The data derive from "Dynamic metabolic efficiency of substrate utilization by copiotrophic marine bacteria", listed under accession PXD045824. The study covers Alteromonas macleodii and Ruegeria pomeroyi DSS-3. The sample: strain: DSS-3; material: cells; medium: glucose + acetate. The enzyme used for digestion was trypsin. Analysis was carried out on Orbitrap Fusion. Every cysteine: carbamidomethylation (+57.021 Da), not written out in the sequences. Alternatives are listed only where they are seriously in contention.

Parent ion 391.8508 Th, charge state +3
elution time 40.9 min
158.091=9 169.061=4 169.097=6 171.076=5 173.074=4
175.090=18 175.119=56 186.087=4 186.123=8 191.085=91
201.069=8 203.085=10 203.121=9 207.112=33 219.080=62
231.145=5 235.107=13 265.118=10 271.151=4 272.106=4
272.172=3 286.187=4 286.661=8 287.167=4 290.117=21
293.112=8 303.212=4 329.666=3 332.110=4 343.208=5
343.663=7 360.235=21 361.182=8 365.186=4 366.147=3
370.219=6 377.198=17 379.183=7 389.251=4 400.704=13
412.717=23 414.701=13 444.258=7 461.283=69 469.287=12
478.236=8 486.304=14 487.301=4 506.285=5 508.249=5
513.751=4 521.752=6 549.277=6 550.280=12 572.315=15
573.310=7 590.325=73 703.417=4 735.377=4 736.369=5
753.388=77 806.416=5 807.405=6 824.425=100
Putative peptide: MSMAYETGKR
Estimated confidence: very strong
Runners-up: none close
Modifications: none | Formula: C48H80N14O16S2 | Theoretical neutral mass: 1172.5318 Da | Precursor error: -1.1 ppm | Explained intensity: 82% | Backbone bonds with an ion: 9 of 9 | Protein's organism: Ruegeria pomeroyi | Neutral mass: 1172.531 Da
Annotated peaks:
m/z 158.091: y1-17
m/z 175.090: internal-MA-28
m/z 175.119: y1
m/z 186.123: internal-GK
m/z 191.085: a2
m/z 201.069: b2-18
m/z 203.085: internal-MA
m/z 207.112: internal-AY-28
m/z 219.080: b2
m/z 231.145: y4^2
m/z 235.107: internal-AY
m/z 265.118: internal-YE-28
m/z 272.106: internal-SMA-18
m/z 286.187: y2-17
m/z 286.661: y5-18^2
m/z 290.117: internal-SMA
m/z 293.112: internal-YE
m/z 303.212: y2
m/z 332.110: b3-18
m/z 343.208: y3-17
m/z 360.235: y3
m/z 366.147: internal-MAY
m/z 377.198: y6^2
m/z 412.717: y7^2
m/z 444.258: y4-17
m/z 461.283: y4
m/z 478.236: y8^2
m/z 521.752: y9^2
m/z 572.315: y5-18
m/z 590.325: y5
m/z 735.377: y6-18
m/z 736.369: y6-17
m/z 753.388: y6
m/z 806.416: y7-18
m/z 807.405: y7-17
m/z 824.425: y7